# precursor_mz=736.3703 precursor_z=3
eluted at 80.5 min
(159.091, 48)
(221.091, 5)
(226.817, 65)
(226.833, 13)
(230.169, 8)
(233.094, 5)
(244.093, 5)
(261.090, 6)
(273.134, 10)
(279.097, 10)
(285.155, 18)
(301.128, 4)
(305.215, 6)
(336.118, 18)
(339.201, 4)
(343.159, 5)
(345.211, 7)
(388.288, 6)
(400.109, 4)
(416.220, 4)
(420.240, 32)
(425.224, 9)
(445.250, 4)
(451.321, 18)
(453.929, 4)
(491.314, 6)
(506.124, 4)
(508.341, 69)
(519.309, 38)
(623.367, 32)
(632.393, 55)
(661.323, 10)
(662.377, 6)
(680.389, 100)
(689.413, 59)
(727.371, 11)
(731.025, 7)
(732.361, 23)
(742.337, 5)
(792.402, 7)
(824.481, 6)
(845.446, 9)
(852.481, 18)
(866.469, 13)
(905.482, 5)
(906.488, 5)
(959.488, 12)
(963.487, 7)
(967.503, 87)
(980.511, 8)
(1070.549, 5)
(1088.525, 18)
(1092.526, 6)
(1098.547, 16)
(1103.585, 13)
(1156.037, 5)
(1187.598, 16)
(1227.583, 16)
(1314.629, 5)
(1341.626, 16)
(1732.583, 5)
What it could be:
#1 [+304.2071]-DVLGYDMENWGDGK[+304.2071] 99%
PTMs: a TMTpro tag on the N-terminus and a TMTpro tag on K14 | Calculated mass: 2206.0862 Da | Intensity explained: 71% | Bonds covered: 13 of 13 | Protein's organism: Bdellovibrio bacteriovorus | Neutral mass: 2206.089 Da | Order not shown by the fragments: none
Labelled peaks:
(159.091, 48) (Imm-W)
(221.091, 5) (int(GY))
(226.817, 65) (?)
(226.833, 13) (?)
(230.169, 8) (?)
(233.094, 5) (int(ME-CO))
(244.093, 5) (int(EN))
(261.090, 6) (int(ME))
(273.134, 10) (int(NW-CO))
(279.097, 10) (int(YD))
(285.155, 18) (?)
(301.128, 4) (int(NW))
(305.215, 6) (cleaved tag)
(336.118, 18) (int(GYD))
(339.201, 4) (?)
(343.159, 5) (?)
(345.211, 7) (?)
(388.288, 6) (?)
(400.109, 4) (?)
(416.220, 4) (?)
(420.240, 32) (b1)
(425.224, 9) (y5-NH3 2+)
(445.250, 4) (?)
(451.321, 18) (y1)
(453.929, 4) (?)
(491.314, 6) (a2)
(506.124, 4) (?)
(508.341, 69) (y2)
(519.309, 38) (b2)
(623.367, 32) (y3)
(632.393, 55) (b3)
(661.323, 10) (?)
(662.377, 6) (y4-H2O)
(680.389, 100) (y4)
(689.413, 59) (b4)
(727.371, 11) (?)
(731.025, 7) (?)
(732.361, 23) (?)
(742.337, 5) (?)
(792.402, 7) (?)
(824.481, 6) (a5)
(845.446, 9) (?)
(852.481, 18) (b5)
(866.469, 13) (y5)
(905.482, 5) (?)
(906.488, 5) (?)
(959.488, 12) (?)
(963.487, 7) (y6-NH3)
(967.503, 87) (b6)
(980.511, 8) (y6)
(1070.549, 5) (a7)
(1088.525, 18) (?)
(1092.526, 6) (y7-NH3)
(1098.547, 16) (b7)
(1103.585, 13) (?)
(1156.037, 5) (?)
(1187.598, 16) (?)
(1227.583, 16) (b8)
(1314.629, 5) (?)
(1341.626, 16) (b9)
(1732.583, 5) (?)

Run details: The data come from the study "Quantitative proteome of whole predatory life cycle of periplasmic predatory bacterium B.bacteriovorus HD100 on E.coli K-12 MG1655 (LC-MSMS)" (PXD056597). The sample was taken from Bdellovibrio bacteriovorus HD100. Protein digestion was performed with trypsin. Instrument | Orbitrap Fusion Lumos.